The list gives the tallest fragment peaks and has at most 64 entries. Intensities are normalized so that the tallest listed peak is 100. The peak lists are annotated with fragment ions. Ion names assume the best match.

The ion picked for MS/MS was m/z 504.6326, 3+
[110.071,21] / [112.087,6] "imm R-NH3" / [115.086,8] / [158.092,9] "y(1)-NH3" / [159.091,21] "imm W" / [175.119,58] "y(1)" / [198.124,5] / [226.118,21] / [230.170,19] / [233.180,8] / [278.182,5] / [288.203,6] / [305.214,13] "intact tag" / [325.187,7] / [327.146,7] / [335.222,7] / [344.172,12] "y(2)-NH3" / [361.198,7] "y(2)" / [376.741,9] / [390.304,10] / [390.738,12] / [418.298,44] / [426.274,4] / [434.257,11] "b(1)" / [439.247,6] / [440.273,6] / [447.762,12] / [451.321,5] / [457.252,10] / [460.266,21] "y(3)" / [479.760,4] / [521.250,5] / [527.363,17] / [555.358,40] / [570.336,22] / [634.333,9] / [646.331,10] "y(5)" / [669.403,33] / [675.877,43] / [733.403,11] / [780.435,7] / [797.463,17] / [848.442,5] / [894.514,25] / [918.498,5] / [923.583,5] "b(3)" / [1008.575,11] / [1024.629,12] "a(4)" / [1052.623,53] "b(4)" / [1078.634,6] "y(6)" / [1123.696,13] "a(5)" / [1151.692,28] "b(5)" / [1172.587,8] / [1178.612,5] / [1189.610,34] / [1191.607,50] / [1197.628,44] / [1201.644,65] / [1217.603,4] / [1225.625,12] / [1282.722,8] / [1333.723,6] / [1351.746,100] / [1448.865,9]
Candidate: (+304.21)-EK(+304.21)GEVWR
Assignment confidence: 99%
Modified residues: a TMTpro tag on the N-terminus and a TMTpro tag on K2 | Precursor error: +0.4 ppm | Share of listed intensity explained: 26% | Backbone bonds with an ion: 6 of 6 | From protein: Low-density lipoprotein receptor-related protein 2 (Lrp2, A2ARV4) | Position in protein: 4292-4298 | Organism: Mus musculus | Stretches of unproven order: none

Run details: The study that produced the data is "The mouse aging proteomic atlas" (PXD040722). Organism of origin: Mus musculus. Recorded for this sample: strain: C57BL/6J; genotype: wild type; mixed in run: ages 6, 15, 24 and 30 months. Protease used: trypsin. Acquisition was done on Orbitrap Fusion Lumos.